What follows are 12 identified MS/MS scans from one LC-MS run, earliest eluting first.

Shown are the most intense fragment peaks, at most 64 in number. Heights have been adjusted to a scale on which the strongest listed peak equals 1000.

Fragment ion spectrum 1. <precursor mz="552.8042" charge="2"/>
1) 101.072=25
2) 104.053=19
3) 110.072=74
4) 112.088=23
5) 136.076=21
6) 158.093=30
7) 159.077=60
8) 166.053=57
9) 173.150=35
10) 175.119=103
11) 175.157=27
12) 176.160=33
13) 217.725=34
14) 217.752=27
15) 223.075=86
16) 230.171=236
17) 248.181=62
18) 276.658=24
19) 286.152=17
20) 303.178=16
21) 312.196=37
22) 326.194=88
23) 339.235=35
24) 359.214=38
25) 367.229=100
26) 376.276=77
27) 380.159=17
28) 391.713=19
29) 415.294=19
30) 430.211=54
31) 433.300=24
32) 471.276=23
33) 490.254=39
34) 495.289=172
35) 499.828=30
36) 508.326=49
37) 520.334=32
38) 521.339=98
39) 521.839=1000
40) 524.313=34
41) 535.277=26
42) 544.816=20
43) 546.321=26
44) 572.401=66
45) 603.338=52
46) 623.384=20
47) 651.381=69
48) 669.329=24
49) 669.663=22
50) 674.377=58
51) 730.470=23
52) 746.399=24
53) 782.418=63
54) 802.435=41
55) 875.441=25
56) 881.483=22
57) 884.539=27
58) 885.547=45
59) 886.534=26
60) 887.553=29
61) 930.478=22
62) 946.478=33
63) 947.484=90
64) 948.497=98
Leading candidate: [+229.1629]-EMIAQQR
Certainty: 90%
Chemical formula: C43[13C]4H82N13[15N]O14S
Share of listed intensity explained: 18%
Cleavages seen: 6 of 6
Order not shown by the fragments: none
Fragment annotation:
| m/z | ion |
|---|---|
| 101.072 | imm(Q) |
| 104.053 | imm(M) |
| 112.088 | imm(R-NH3) |
| 158.093 | y1-NH3 |
| 175.119 | y1 |
| 230.171 | cleaved tag |
| 286.152 | y2-NH3 |
| 303.178 | y2 |
| 359.214 | b1 |
| 490.254 | b2 |
| 603.338 | b3 |
| 674.377 | b4 |
| 746.399 | y6 |
| 802.435 | b5 |

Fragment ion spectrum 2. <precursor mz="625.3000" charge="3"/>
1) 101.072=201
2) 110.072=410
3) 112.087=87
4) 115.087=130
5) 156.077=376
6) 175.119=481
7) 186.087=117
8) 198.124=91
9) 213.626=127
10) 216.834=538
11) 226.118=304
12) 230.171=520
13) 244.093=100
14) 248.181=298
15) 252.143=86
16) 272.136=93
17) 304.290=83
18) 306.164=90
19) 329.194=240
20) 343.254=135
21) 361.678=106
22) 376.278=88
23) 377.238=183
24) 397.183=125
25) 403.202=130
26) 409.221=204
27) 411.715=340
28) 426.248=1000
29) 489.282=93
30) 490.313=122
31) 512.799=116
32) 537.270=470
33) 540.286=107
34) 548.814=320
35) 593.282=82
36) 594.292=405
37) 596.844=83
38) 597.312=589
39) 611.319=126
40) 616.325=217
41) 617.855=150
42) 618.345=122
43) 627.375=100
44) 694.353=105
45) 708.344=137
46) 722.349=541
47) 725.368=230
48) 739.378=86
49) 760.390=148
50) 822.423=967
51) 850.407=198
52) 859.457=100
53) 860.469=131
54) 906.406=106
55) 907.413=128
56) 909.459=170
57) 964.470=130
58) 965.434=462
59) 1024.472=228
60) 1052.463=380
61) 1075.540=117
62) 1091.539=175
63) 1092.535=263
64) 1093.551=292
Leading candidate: [+229.1629]-FC[+57.0215]GQQDSPQGNPPGR
Certainty: 99%
Chemical formula: C75[13C]4H121N24[15N]O26S
Share of listed intensity explained: 62%
Cleavages seen: 13 of 14
Order not shown by the fragments: P13-G14
Fragment annotation:
| m/z | ion |
|---|---|
| 101.072 | imm(Q) |
| 112.087 | imm(R-NH3) |
| 175.119 | y1 |
| 186.087 | int GQ |
| 198.124 | int PQ-CO |
| 213.626 | y4(2+) |
| 226.118 | int PQ |
| 230.171 | cleaved tag |
| 244.093 | int QD |
| 329.194 | y3 |
| 377.238 | b1 |
| 397.183 | int PQGN |
| 403.202 | y8-NH3(2+) |
| 409.221 | y4-NH3 |
| 411.715 | y8(2+) |
| 426.248 | y4 |
| 537.270 | b2 |
| 540.286 | y5 |
| 594.292 | b3 |
| 597.312 | y6 |
| 694.353 | a4 |
| 708.344 | y7-NH3 |
| 722.349 | b4 |
| 725.368 | y7 |
| 822.423 | y8 |
| 850.407 | b5 |
| 909.459 | y9 |
| 965.434 | b6 |
| 1024.472 | y10 |
| 1052.463 | b7 |
Probably co-isolated: [+229.1629]-LC[+57.0215]QEVTNR, charge 2, m/z 624.83; its peaks: y4 489.282, b4 760.390, b5 859.457, y7 906.406

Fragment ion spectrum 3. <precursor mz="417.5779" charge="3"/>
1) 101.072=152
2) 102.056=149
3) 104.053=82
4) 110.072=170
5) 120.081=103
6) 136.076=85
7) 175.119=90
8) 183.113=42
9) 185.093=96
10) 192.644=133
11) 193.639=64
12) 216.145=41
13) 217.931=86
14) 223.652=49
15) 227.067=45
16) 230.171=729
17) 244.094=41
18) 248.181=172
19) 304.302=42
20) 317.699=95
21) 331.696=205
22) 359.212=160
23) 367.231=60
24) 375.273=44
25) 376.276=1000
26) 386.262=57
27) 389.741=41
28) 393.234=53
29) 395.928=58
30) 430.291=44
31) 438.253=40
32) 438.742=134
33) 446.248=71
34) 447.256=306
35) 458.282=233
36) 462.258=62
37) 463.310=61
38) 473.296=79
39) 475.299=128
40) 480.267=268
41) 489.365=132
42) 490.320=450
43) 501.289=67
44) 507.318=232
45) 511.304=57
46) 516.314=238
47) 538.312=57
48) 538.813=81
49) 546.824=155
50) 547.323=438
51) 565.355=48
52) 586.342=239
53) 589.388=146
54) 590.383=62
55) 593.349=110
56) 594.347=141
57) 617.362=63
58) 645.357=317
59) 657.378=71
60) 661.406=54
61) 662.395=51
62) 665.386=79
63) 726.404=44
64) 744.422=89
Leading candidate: [+229.1629]-EVQASMK[+229.1629]
Certainty: 99%
Chemical formula: C48[13C]8H97N11[15N]2O16S
Share of listed intensity explained: 38%
Cleavages seen: 6 of 6
Order not shown by the fragments: none
Fragment annotation:
| m/z | ion |
|---|---|
| 101.072 | imm(Q) |
| 102.056 | imm(E) |
| 104.053 | imm(M) |
| 230.171 | cleaved tag |
| 359.212 | b1 |
| 376.276 | y1 |
| 430.291 | a2 |
| 438.253 | y6-NH3(2+) |
| 458.282 | b2 |
| 507.318 | y2 |
| 586.342 | b3 |
| 594.347 | y3 |
| 657.378 | b4 |
| 665.386 | y4 |
| 726.404 | b5-H2O |

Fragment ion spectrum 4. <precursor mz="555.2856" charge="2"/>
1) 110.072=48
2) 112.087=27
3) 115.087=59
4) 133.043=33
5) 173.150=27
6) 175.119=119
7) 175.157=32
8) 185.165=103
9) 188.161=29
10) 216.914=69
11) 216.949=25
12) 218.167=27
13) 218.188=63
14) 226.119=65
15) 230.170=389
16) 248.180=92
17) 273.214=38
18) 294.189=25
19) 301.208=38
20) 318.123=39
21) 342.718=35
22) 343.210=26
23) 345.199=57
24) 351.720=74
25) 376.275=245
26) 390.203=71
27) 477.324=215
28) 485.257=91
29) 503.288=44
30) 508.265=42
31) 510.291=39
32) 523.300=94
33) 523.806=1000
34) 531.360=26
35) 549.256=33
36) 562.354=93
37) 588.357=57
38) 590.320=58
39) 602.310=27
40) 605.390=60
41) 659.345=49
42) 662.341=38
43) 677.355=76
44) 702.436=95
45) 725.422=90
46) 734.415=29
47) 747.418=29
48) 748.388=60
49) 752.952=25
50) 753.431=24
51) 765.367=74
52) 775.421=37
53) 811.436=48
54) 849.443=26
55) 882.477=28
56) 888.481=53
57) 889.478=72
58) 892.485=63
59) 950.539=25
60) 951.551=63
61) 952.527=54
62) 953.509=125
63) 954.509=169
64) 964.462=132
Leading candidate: [+229.1629]-DYPGLC[+57.0215]R
Certainty: 90%
Chemical formula: C45[13C]4H77N12[15N]O14S
Share of listed intensity explained: 17%
Cleavages seen: 5 of 6
Order not shown by the fragments: P3-G4
Fragment annotation:
| m/z | ion |
|---|---|
| 112.087 | imm(R-NH3) |
| 133.043 | imm(C(cam)) |
| 175.119 | y1 |
| 230.170 | cleaved tag |
| 318.123 | y2-NH3 |
| 345.199 | b1 |
| 508.265 | b2 |
| 602.310 | y5 |
| 662.341 | b4 |
| 765.367 | y6 |
| 775.421 | b5 |
Probably co-isolated: [+229.1629]-C[+57.0215]LSSATDPQTK[+229.1629], charge 3, m/z 555.97; its peaks: y1 376.275, y2 477.324, b2 503.288, b3 590.320, b4 677.355, y4 702.436, b5 748.388, b6 849.443, b7 964.462

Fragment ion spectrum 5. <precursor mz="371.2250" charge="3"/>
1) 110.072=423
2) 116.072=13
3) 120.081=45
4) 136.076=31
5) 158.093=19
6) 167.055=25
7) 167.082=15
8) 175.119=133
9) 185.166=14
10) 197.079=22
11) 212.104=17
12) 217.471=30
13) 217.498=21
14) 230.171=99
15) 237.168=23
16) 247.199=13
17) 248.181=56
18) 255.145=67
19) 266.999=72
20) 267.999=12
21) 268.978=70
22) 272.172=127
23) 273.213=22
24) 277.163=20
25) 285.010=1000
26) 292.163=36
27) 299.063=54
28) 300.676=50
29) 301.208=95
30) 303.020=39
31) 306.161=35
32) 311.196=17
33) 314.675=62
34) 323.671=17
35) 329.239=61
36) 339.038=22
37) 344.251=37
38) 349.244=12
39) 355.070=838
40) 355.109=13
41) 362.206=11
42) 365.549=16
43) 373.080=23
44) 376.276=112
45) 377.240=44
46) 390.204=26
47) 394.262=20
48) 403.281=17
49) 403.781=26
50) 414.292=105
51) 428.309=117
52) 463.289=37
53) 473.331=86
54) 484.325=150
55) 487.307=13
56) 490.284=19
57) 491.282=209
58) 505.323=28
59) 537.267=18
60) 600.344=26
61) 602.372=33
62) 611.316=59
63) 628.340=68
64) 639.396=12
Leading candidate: [+229.1629]-FNHLVPR
Certainty: 95%
Chemical formula: C49[13C]4H83N14[15N]O11
Share of listed intensity explained: 33%
Cleavages seen: 5 of 6
Order not shown by the fragments: L4-V5
Fragment annotation:
| m/z | ion |
|---|---|
| 110.072 | imm(H) |
| 120.081 | imm(F) |
| 158.093 | y1-NH3 |
| 175.119 | y1 |
| 230.171 | cleaved tag |
| 255.145 | y2-NH3 |
| 272.172 | y2 |
| 306.161 | b3-NH3(2+) |
| 311.196 | y5(2+) |
| 314.675 | b3(2+) |
| 349.244 | a1 |
| 365.549 | parent-NH3(3+) |
| 377.240 | b1 |
| 463.289 | a2 |
| 484.325 | y4 |
| 491.282 | b2 |
| 600.344 | a3 |
| 611.316 | b3-NH3 |
| 628.340 | b3 |

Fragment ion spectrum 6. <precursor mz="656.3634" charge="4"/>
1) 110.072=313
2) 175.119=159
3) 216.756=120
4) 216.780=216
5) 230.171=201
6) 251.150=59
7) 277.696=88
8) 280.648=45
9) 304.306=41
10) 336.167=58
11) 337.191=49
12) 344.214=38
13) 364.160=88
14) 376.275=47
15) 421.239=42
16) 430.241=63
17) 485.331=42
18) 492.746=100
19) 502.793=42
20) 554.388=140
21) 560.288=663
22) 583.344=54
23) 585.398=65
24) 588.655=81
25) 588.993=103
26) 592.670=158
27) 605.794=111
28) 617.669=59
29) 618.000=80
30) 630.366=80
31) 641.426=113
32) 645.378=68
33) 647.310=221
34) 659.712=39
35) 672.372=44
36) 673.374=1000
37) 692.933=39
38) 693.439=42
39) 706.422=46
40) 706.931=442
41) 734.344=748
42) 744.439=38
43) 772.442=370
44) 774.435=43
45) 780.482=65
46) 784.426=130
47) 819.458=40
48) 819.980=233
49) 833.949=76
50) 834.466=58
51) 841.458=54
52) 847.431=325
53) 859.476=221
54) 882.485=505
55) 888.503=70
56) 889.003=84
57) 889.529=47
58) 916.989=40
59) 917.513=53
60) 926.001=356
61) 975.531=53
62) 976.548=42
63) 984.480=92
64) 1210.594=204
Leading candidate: [+229.1629]-NSELVSPVK[+229.1629]PEHLSSGQAER
Certainty: 99%
Chemical formula: C107[13C]8H190N30[15N]2O37
Share of listed intensity explained: 83%
Cleavages seen: 14 of 19
Order not shown by the fragments: S2-E3, P10-E11, G16-E19
Fragment annotation:
| m/z | ion |
|---|---|
| 110.072 | imm(H) |
| 175.119 | y1 |
| 230.171 | cleaved tag |
| 251.150 | int HL |
| 280.648 | y5(2+) |
| 344.214 | b1 |
| 364.160 | int PEH |
| 492.746 | y9(2+) |
| 554.388 | int PVK[+229.1629] |
| 560.288 | b3 |
| 588.655 | y14(3+) |
| 588.993 | y14(3+) M+1 |
| 592.670 | b12(3+) |
| 605.794 | y11(2+) |
| 617.669 | y15(3+) |
| 618.000 | y15(3+) M+1 |
| 630.366 | b13(3+) |
| 645.378 | a4 |
| 647.310 | y6 |
| 673.374 | b4 |
| 706.931 | b9(2+) |
| 734.344 | y7 |
| 772.442 | b5 |
| 780.482 | int PVK[+229.1629]PE |
| 784.426 | y12(2+) |
| 819.980 | b11(2+) |
| 833.949 | y13(2+) |
| 841.458 | b6-H2O |
| 847.431 | y8 |
| 859.476 | b6 |
| 882.485 | y14(2+) |
| 888.503 | b12(2+) |
| 889.003 | b12(2+) M+1 |
| 916.989 | y15-H2O(2+) |
| 926.001 | y15(2+) |
| 975.531 | y16(2+) |
| 984.480 | y9 |
| 1210.594 | y11 |

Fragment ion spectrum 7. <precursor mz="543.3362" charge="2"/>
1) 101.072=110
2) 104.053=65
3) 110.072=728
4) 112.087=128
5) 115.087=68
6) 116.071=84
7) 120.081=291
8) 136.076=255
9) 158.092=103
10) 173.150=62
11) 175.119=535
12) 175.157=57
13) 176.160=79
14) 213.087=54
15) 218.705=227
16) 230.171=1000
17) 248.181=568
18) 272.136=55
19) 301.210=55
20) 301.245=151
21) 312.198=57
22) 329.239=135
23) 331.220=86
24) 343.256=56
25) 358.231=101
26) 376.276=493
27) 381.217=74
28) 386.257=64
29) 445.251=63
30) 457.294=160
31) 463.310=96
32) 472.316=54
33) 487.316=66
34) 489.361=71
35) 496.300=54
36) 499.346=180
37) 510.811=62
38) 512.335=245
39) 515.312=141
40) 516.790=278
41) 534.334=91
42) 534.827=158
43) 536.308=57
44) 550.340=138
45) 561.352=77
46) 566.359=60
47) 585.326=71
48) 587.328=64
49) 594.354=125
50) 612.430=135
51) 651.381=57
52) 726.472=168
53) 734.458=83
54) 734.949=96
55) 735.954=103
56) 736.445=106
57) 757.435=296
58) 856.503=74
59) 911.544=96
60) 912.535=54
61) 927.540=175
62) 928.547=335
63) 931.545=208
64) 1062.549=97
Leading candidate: [+229.1629]-VGLLNANR
Certainty: 99%
Chemical formula: C44[13C]4H85N14[15N]O13
Share of listed intensity explained: 33%
Cleavages seen: 6 of 7
Order not shown by the fragments: A6-N7
Fragment annotation:
| m/z | ion |
|---|---|
| 112.087 | imm(R-NH3) |
| 158.092 | y1-NH3 |
| 175.119 | y1 |
| 230.171 | cleaved tag |
| 272.136 | y2-NH3 |
| 301.245 | a1 |
| 329.239 | b1 |
| 386.257 | b2 |
| 499.346 | b3 |
| 534.334 | parent-H2O(2+) |
| 534.827 | parent-NH3(2+) |
| 587.328 | y5 |
| 612.430 | b4 |
| 726.472 | b5 |
| 757.435 | y7 |
| 911.544 | b7 |

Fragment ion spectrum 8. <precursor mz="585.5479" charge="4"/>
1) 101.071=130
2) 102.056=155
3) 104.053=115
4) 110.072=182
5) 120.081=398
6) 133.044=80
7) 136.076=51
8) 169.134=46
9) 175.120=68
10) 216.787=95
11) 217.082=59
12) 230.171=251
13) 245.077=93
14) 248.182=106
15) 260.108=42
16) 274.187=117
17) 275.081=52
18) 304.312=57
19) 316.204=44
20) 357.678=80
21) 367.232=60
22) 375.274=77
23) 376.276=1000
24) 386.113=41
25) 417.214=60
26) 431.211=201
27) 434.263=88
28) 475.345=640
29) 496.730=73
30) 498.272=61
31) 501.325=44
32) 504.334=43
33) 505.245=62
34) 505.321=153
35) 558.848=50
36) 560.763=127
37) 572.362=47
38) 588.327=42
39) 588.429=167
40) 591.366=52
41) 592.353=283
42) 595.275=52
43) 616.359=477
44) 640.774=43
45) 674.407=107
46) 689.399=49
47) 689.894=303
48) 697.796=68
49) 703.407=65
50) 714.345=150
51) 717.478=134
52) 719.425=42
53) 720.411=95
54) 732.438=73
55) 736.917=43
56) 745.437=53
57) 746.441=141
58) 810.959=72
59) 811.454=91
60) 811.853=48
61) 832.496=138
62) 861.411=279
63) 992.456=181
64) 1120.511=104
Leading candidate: [+229.1629]-HMSEFMQC[+57.0215]NLDELVK[+229.1629]
Certainty: 99%
Chemical formula: C95[13C]8H165N23[15N]2O30S3
Share of listed intensity explained: 61%
Cleavages seen: 13 of 14
Order not shown by the fragments: S3-E4
Fragment annotation:
| m/z | ion |
|---|---|
| 101.071 | imm(Q) |
| 102.056 | imm(E) |
| 104.053 | imm(M) |
| 110.072 | imm(H) |
| 120.081 | imm(F) |
| 133.044 | imm(C(cam)) |
| 217.082 | int SE |
| 230.171 | cleaved tag |
| 245.077 | int DE |
| 260.108 | int MQ |
| 275.081 | int C[+57.0215]N |
| 357.678 | b4(2+) |
| 367.232 | b1 |
| 376.276 | y1 |
| 431.211 | b5(2+) |
| 475.345 | y2 |
| 496.730 | b6(2+) |
| 498.272 | b2 |
| 560.763 | b7(2+) |
| 588.429 | y3 |
| 640.774 | b8(2+) |
| 697.796 | b9(2+) |
| 714.345 | b4 |
| 717.478 | y4 |
| 811.853 | b11(2+) |
| 832.496 | y5 |
| 861.411 | b5 |
| 992.456 | b6 |
| 1120.511 | b7 |

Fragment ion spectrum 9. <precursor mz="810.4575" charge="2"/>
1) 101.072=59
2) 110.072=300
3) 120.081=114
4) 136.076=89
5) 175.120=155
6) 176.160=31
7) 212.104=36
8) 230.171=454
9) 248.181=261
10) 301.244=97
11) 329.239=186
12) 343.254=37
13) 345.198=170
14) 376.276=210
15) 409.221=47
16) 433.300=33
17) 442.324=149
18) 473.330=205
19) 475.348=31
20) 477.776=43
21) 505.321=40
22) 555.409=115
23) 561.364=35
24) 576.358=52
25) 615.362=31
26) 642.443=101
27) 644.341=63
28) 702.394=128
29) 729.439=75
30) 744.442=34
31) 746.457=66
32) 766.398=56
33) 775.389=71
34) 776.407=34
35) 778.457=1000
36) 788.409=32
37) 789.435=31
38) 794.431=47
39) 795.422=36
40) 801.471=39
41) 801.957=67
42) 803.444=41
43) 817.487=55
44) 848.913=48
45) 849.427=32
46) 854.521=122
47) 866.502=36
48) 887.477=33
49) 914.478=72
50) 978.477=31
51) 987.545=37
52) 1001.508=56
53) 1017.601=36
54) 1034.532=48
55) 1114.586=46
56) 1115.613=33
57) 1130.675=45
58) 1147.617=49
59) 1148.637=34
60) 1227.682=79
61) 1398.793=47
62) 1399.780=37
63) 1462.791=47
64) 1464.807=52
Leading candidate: [+229.1629]-VLLSPDYLPAM[+15.9949]R
Certainty: 99%
Chemical formula: C71[13C]4H123N16[15N]O20S
Share of listed intensity explained: 51%
Cleavages seen: 8 of 11
Order not shown by the fragments: P5-D6, P9-M11
Fragment annotation:
| m/z | ion |
|---|---|
| 136.076 | imm(Y) |
| 175.120 | y1 |
| 230.171 | cleaved tag |
| 301.244 | a1 |
| 329.239 | b1 |
| 442.324 | b2 |
| 555.409 | b3 |
| 642.443 | b4 |
| 702.394 | y6-CH4SO |
| 766.398 | y6 |
| 778.457 | parent-CH4SO(2+) |
| 801.957 | parent-NH3(2+) |
| 854.521 | b6 |
| 914.478 | y8-CH4SO |
| 978.477 | y8 |
| 1001.508 | y9-CH4SO |
| 1017.601 | b7 |
| 1130.675 | b8 |
| 1227.682 | y11-CH4SO |

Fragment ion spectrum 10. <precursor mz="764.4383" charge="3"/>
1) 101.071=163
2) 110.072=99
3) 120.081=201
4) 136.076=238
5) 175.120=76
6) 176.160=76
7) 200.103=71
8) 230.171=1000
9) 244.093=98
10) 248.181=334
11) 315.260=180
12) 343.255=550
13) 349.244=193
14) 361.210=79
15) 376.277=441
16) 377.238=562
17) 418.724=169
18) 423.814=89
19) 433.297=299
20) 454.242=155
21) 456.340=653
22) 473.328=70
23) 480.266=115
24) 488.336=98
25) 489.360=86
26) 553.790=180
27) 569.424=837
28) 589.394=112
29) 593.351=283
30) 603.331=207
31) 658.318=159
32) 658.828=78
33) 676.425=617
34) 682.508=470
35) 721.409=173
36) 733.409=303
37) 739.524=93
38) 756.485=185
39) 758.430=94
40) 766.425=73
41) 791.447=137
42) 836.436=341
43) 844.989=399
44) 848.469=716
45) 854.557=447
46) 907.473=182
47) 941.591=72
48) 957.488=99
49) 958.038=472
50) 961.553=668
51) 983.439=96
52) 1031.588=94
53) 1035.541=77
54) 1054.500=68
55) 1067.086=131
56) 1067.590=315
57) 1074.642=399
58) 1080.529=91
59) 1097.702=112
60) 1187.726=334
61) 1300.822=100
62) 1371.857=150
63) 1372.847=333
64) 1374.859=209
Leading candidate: [+229.1629]-FPEPQEMVEELK[+229.1629]K[+229.1629]
Certainty: 99%
Chemical formula: C96[13C]12H174N19[15N]3O29S
Share of listed intensity explained: 25%
Cleavages seen: 6 of 12
Order not shown by the fragments: P2-E3, P4-E6, M7-E9, L11-K12
Fragment annotation:
| m/z | ion |
|---|---|
| 101.071 | imm(Q) |
| 120.081 | imm(F) |
| 230.171 | cleaved tag |
| 349.244 | a1 |
| 376.277 | y1 |
| 377.238 | b1 |
| 423.814 | y3(2+) |
| 488.336 | y4(2+) |
| 603.331 | b3 |
| 758.430 | parent-H2O(3+) |
| 844.989 | y10(2+) |
| 957.488 | b6 |
| 958.038 | y12(2+) |

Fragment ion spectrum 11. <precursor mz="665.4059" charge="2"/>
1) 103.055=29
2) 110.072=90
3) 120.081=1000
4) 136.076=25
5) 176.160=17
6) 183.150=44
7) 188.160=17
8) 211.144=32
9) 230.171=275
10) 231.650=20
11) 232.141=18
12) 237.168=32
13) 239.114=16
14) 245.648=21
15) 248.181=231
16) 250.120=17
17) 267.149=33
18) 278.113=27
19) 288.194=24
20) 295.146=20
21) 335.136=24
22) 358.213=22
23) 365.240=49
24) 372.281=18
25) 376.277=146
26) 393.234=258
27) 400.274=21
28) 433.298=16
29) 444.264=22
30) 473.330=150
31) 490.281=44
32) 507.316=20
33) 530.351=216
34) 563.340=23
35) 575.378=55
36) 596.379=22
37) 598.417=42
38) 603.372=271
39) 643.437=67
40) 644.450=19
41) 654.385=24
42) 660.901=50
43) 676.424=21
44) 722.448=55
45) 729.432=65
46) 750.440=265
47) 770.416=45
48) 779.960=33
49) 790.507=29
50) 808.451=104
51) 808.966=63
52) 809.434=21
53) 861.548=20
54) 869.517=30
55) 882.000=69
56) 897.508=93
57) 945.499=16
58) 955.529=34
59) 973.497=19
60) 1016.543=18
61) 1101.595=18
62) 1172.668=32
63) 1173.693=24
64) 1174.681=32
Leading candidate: [+229.1629]-GIYLFMK[+229.1629]
Certainty: 95%
Chemical formula: C59[13C]8H106N10[15N]2O13S
Share of listed intensity explained: 39%
Cleavages seen: 5 of 6
Order not shown by the fragments: G1-I2
Fragment annotation:
| m/z | ion |
|---|---|
| 120.081 | imm(F) |
| 136.076 | imm(Y) |
| 230.171 | cleaved tag |
| 372.281 | a2 |
| 376.277 | y1 |
| 400.274 | b2 |
| 507.316 | y2 |
| 563.340 | b3 |
| 654.385 | y3 |
| 676.424 | b4 |
| 750.440 | y4-NH3 |

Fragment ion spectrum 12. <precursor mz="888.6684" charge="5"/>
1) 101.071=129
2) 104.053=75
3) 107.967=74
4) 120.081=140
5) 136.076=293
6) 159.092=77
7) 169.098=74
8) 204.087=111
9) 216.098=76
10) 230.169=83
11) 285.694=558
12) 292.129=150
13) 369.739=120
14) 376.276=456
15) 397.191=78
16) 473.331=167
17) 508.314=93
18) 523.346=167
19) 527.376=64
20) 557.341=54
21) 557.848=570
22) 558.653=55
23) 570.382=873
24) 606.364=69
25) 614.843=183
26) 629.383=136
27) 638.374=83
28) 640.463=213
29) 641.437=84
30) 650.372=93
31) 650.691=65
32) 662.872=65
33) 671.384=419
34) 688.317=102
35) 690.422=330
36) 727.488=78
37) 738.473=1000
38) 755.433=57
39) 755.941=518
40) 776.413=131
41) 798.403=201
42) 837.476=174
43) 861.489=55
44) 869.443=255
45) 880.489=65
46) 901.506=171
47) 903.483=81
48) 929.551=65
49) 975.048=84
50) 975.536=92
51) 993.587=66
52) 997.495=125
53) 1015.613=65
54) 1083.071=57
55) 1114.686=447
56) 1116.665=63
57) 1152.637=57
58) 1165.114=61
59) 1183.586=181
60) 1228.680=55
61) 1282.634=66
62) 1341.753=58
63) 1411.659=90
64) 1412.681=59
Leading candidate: [+229.1629]-K[+229.1629]AEEVVPPAMYQFSQYVC[+57.0215]QQTGLEMSQLPAPPK[+229.1629]
Certainty: 90%
Chemical formula: C191[13C]12H319N44[15N]3O57S3
Share of listed intensity explained: 66%
Cleavages seen: 12 of 32
Order not shown by the fragments: K1-V5, P8-A9, S14-L28, P29-A30
Fragment annotation:
| m/z | ion |
|---|---|
| 101.071 | imm(Q) |
| 104.053 | imm(M) |
| 120.081 | imm(F) |
| 136.076 | imm(Y) |
| 169.098 | int PA |
| 216.098 | int SQ |
| 230.169 | cleaved tag |
| 285.694 | y3(2+) |
| 292.129 | int YQ |
| 369.739 | y5(2+) |
| 376.276 | y1 |
| 397.191 | int PPAM |
| 473.331 | y2 |
| 508.314 | b5(2+) |
| 557.848 | b6(2+) |
| 570.382 | y3 |
| 606.364 | b7(2+) |
| 640.463 | b2-H2O |
| 641.437 | b2-NH3 |
| 688.317 | int PPAMYQ |
| 690.422 | b9(2+) |
| 738.473 | y5 |
| 755.941 | b10(2+) |
| 837.476 | b11(2+) |
| 901.506 | b12(2+) |
| 975.048 | b13(2+) |
| 1015.613 | b5 |
| 1114.686 | b6 |

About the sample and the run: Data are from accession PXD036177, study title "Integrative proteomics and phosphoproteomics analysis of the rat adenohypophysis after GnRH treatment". Sample species: Rattus norvegicus. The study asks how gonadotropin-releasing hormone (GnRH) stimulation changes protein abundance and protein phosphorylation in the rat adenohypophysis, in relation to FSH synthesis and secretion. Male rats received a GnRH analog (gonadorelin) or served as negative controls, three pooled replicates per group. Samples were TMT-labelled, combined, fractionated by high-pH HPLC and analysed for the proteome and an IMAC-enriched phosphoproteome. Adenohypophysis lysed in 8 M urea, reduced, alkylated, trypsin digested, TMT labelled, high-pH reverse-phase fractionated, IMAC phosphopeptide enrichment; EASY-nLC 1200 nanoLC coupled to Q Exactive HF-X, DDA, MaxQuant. Sample details: material: adenohypophysis; multiplexed conditions: negative control and GnRH (gonadorelin) treated. For digestion, trypsin was used. Fragmented using HCD.